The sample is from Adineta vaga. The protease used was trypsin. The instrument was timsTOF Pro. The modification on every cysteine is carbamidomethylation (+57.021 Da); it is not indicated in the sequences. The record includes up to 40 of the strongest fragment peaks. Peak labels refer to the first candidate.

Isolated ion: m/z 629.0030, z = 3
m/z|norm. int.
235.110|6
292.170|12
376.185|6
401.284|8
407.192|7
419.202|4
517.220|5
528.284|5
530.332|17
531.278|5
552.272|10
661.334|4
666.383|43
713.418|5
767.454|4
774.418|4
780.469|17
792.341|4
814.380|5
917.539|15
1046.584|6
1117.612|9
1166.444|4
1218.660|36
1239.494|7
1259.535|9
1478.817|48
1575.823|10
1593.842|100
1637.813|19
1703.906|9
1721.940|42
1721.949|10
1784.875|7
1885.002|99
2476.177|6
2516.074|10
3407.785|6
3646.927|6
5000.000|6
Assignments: 1593.842: y13+, 1885.002: prec+, 1478.817: y12+, 666.383: y11++, 1721.940: y14+, 1218.660: y10+, 780.469: y6+, 530.332: y4+, 917.539: y7+, 292.170: b2+, 1575.823: y13-H2O+, 1703.906: y14-H2O+, 1117.612: y9+, 401.284: y3+, 407.192: b3+, 1046.584: y8+, 376.185: b6-NH3++
Top hit: YKDFLTAEHLHELLR
Probability: 99%
Molecular formula: C87H133N23O24 | Calculated mass: 1883.9894 Da | Error: -1.2 ppm | Bonds covered: 11 of 14 | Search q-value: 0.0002